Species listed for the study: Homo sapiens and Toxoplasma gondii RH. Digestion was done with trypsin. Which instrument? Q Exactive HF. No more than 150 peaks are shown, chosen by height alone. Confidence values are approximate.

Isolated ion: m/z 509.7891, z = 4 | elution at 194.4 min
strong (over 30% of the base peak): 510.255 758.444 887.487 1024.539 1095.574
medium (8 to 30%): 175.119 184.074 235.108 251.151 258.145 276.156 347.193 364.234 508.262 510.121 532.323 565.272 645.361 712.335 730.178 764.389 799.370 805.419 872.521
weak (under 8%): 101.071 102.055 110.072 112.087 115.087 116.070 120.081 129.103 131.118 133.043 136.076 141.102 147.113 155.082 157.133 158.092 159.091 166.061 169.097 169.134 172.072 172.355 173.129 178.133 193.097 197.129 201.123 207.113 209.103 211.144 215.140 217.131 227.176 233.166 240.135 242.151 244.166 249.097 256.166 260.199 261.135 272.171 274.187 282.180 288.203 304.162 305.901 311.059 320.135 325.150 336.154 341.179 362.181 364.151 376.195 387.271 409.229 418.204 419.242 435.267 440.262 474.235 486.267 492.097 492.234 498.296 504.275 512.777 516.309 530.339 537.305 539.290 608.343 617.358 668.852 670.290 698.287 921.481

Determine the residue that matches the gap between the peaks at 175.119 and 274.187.
Peak-to-peak difference 99.068; matches valine (V), residue mass 99.068.

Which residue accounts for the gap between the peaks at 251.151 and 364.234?
Observed difference: 113.083. Matching residue: leucine or isoleucine (L/I). Residue mass: 113.084.

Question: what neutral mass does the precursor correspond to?
2035.127 Da, which is the difference m/z − 1.00728 multiplied by 4.

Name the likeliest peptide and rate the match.
LHLPAPALQAHELEEIVR
Confidence: 0.99
Alternative assignments: -

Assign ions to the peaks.
y(1) +R: 175.119
y(2) +V: 274.187
y(3) +I: 387.271
y(4) +E: 516.309
y(5) +E: 645.361
y(6) +L: 758.444
y(7) +E: 887.487
y(8) +H: 1024.539
y(8)(2+): 512.777
y(9) +A: 1095.574
y(11)(2+) +LQ: 668.852
b(2) +LH: 251.151
b(3) +L: 364.234
b(5) +PA: 532.323
y(1)-NH3: 158.092
y(4)-H2O: 498.296
y(9)-H2O(2+): 539.290
internal PA-CO: 141.102
internal PA: 169.097
internal AH: 209.103
internal LP: 211.144
internal APA: 240.135
internal LQ: 242.151
internal LPA: 282.180
internal HLPA: 419.242
immonium Q: 101.071
immonium E: 102.055
immonium H: 110.072
immonium R-NH3: 112.087

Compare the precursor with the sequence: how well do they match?
Calculated m/z: 509.7876; error: +2.9 ppm.